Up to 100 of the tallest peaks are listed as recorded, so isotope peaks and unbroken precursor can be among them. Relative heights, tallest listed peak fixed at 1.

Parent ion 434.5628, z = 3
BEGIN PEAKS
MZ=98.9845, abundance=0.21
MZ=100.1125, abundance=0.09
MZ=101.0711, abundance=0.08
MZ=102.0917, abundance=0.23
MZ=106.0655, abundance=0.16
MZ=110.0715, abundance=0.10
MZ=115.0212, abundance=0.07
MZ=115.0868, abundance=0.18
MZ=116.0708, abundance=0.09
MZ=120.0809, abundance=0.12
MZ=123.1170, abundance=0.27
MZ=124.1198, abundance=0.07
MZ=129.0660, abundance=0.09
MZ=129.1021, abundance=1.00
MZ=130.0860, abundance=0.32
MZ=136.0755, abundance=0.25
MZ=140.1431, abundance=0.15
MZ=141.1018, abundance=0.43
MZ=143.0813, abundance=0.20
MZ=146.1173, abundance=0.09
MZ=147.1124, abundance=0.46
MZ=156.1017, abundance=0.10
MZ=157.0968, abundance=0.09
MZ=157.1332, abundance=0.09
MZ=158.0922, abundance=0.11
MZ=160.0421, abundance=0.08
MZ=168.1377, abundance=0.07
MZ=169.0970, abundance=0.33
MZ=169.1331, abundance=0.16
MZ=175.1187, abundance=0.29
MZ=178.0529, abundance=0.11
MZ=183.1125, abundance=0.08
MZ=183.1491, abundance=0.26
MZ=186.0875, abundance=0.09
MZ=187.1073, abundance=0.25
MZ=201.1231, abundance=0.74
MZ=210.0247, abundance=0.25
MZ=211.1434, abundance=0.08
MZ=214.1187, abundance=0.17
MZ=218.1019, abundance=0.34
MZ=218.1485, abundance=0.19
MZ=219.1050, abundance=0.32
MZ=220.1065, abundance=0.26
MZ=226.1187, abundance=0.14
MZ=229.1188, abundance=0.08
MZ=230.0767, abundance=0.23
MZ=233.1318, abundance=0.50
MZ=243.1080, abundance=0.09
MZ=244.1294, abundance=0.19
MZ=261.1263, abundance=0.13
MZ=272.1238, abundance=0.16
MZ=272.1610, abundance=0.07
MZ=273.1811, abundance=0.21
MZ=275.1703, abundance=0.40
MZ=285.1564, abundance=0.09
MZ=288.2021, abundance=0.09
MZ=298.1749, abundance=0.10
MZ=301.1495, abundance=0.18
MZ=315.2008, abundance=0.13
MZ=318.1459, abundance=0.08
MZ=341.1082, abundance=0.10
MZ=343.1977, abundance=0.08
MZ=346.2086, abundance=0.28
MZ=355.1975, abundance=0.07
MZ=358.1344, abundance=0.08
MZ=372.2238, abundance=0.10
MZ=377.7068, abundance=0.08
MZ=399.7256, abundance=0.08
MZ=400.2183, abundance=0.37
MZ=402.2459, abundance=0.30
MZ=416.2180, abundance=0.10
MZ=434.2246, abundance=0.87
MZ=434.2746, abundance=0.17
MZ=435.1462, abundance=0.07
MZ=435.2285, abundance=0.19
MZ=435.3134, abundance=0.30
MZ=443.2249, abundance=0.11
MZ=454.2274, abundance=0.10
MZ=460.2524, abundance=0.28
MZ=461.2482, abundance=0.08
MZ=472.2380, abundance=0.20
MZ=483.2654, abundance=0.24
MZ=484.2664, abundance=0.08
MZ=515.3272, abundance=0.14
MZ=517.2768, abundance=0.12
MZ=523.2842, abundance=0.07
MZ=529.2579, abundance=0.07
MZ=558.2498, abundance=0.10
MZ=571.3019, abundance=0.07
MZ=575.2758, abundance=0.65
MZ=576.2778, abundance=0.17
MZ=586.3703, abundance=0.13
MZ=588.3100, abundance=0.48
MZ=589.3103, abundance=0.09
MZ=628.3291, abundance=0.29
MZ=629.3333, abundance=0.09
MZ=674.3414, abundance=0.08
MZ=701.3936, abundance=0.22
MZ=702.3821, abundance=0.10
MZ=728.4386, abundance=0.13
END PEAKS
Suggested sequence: DIKDVGVDNAGAK [firm]
Mods: none
Formula: C54H92N16O21
Calculated mass: 1300.6623 Da
Explained intensity: 33%
Cleavages seen: 10 of 12
Protein: Maltose/maltodextrin-binding periplasmic protein (malE, P0AEX9)
Neutral mass: 1300.667 Da
Residues the ladder does not order: D1-I2, K3-D4
Ion assignments: 129.1021 y1-H2O; 130.0860 y1-NH3; 147.1124 y1; 201.1231 a2; 218.1485 y2; 229.1188 b2; 243.1080 int NAG; 272.1238 int DVG; 275.1703 y3; 343.1977 int KDV; 346.2086 y4; 355.1975 b7-H2O++; 358.1344 int DNAG; 400.2183 int KDVG; 443.2249 y5-NH3; 454.2274 b4-H2O; 460.2524 y5; 472.2380 b4; 558.2498 y6-NH3; 571.3019 b5; 575.2758 y6; 576.2778 y6 isotope; 628.3291 b6; 629.3333 b6 isotope; 674.3414 y7

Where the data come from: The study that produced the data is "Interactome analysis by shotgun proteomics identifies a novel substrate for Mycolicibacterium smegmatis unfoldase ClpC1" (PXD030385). Sample source (organism): Mycolicibacterium smegmatis MC2 155. The sample: strain: MC2155; treatment: anti-FLAG co-immunoprecipitation. Digest: trypsin. Run on Q Exactive.